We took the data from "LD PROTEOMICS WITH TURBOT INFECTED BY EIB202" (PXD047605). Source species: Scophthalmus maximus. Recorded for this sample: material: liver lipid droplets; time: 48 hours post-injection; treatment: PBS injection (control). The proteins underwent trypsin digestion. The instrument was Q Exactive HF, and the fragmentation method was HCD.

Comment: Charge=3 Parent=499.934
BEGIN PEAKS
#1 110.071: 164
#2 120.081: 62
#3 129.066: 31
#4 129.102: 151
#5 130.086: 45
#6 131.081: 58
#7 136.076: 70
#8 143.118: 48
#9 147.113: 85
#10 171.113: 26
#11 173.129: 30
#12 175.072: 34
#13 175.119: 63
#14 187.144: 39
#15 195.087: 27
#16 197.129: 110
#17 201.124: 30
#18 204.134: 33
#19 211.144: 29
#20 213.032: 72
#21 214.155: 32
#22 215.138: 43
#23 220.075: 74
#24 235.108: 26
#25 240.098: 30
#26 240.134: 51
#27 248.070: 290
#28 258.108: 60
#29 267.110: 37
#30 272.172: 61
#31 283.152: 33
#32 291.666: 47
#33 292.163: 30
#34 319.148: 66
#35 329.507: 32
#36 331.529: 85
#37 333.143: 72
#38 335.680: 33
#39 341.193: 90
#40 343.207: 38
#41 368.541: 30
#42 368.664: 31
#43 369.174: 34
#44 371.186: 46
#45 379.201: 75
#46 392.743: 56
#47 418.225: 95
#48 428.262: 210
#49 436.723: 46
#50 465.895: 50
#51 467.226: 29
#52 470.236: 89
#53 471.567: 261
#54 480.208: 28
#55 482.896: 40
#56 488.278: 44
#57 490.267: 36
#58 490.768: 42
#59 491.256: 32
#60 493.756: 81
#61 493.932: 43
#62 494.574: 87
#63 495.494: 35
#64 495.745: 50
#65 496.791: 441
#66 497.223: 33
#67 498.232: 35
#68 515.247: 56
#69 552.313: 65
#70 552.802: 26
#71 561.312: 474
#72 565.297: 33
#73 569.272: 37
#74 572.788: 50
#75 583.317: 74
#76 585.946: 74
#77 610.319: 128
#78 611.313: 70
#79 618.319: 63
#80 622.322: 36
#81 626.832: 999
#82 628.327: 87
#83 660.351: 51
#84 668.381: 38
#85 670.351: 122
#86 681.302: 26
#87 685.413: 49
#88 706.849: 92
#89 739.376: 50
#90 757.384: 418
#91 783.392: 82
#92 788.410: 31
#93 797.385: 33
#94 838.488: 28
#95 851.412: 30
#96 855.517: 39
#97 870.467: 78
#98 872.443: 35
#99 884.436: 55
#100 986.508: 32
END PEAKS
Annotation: 110.071 Imm-H, 129.102 y1-H2O, 130.086 y1-NH3, 147.113 y1, 204.134 y2, 240.134 b2-H2O, 292.163 y5^2, 335.680 y6^2, 341.193 y3, 369.174 b3-H2O, 467.226 int(SLEH), 470.236 y4, 493.932 parent-H2O^3, 515.247 b4, 583.317 y5, 610.319 b5-H2O, 628.327 b5, 670.351 y6, 739.376 y7-H2O, 757.384 y7, 870.467 y8
First choice: EKEQILSSLEHGK
Certainty: 0.99
Theoretical neutral mass: 1496.7835 Da | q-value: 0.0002 | Observed mass: 1496.780 Da